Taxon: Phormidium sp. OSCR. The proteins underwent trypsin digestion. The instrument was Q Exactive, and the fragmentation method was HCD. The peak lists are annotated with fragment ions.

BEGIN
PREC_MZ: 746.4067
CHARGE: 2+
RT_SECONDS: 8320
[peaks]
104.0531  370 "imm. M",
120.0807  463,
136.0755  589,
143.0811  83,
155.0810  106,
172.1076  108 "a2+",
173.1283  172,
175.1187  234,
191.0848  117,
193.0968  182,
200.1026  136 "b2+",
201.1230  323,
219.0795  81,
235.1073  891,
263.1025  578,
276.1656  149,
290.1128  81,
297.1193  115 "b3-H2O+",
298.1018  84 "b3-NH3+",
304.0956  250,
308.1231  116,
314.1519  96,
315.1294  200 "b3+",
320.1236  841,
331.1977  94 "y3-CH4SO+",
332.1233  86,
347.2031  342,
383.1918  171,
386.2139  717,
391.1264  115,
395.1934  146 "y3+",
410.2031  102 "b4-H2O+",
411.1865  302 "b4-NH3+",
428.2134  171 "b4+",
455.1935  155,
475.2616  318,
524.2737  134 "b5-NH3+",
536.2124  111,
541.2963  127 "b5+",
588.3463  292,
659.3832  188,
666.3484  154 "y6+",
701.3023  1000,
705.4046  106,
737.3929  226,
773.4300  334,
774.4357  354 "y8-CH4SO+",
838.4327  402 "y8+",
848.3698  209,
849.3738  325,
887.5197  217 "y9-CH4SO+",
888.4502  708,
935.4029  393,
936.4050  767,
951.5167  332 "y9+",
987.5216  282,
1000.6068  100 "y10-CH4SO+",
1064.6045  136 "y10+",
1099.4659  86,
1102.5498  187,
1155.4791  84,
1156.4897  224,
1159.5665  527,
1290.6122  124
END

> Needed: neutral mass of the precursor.
1490.799 Da, calculated as (m/z − 1.00728) × 2.

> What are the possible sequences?
QADLLITAGTITM[Oxidation]K (very likely, 95%)

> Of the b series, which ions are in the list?
b2, b3, b4 and b5.